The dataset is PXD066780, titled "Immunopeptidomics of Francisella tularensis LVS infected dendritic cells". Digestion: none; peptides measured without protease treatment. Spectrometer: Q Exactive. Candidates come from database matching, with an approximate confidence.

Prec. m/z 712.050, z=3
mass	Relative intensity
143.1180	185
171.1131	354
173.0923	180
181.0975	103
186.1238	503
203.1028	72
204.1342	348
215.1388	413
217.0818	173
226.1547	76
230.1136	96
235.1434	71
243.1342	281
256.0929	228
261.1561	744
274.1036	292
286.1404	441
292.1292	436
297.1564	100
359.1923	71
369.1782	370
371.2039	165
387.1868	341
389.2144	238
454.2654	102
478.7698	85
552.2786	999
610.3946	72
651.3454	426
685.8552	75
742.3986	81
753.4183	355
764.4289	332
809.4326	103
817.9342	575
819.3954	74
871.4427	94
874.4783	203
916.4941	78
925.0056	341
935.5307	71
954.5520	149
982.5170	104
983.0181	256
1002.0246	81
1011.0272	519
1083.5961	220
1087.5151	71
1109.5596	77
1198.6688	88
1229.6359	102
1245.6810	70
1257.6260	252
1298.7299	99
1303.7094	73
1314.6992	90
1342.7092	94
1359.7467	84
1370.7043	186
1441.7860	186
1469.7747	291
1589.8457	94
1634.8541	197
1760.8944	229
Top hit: IGDTIEFRGPNGLLVYQGKG
Estimated confidence: high
PTMs: none; Elemental formula: C96H152N26O29; Calculated mass: 2133.1219 Da; Matched intensity: 75%; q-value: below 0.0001; Protein: NADH-cytochrome b5 reductase 3 (Cyb5r3, Q9DCN2); Organism: Mus musculus; Observed mass: 2133.128 Da; Order taken from the database: F7-G12, K19-G20
Assigned peaks: 143.12 = a(2) | 171.11 = b(2) | 186.12 = y(2)-H2O | 204.13 = y(2) | 215.14 = TI internal | 217.08 = DT internal | 243.13 = IE internal | 256.09 = GDT-H2O internal | 261.16 = y(3) | 274.10 = GDT internal | 286.14 = b(3) | 292.13 = YQ internal | 359.19 = a(4) | 369.18 = b(4)-H2O | 371.20 = y(4)-H2O | 387.19 = b(4) | 389.21 = y(4) | 552.28 = y(5) | 651.35 = y(6) | 685.86 = b(13)++ | 742.40 = b(14)++ | 753.42 = y(14)++ | 764.43 = y(7) | 817.93 = y(15)++ | 874.48 = y(16)++ | 916.49 = y(17)-NH3++ | 925.01 = y(17)++ | 982.52 = y(18)++ | 1002.02 = y(19)-H2O++ | 1011.03 = y(19)++ | 1257.63 = b(12) | 1342.71 = a(13) | 1370.70 = b(13) | 1634.85 = y(15)